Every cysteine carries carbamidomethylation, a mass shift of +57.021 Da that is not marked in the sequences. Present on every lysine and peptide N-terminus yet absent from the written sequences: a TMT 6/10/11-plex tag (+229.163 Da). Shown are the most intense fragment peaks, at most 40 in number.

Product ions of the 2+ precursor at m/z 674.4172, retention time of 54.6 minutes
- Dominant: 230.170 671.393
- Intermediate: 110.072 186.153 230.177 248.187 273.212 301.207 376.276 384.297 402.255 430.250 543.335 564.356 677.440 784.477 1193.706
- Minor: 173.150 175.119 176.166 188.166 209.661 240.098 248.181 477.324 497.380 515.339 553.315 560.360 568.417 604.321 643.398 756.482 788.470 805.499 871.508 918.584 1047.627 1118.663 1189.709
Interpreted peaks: 376.276 y(1), 477.324 y(2), 564.356 y(3), 677.440 y(4), 805.499 y(5), 918.584 y(6), 1047.627 y(7), 301.207 b(1), 430.250 b(2), 543.335 b(3), 671.393 b(4), 784.477 b(5), 871.508 b(6), 788.470 y(5)-NH3, 273.212 a(1), 402.255 a(2), 515.339 a(3), 643.398 a(4), 756.482 a(5), 230.170 cleaved tag
Match: AELQISTK
P(correct): 99%
Modifications: only the fixed ones
Elemental formula: C54[13C]8H108N12[15N]2O18
Share of listed intensity explained: 65%
Protein match: Palmdelphin (PALMD, Q9NP74)
Species: Homo sapiens
Order taken from the database: none

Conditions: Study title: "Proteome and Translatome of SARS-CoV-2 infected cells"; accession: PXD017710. The origin of the sample is Homo sapiens. Experimental condition: run type: fraction series; material: cells; fraction: 4. Proteolysis: trypsin. The fragmentation method was HCD, and the measurements were made on Q Exactive HF.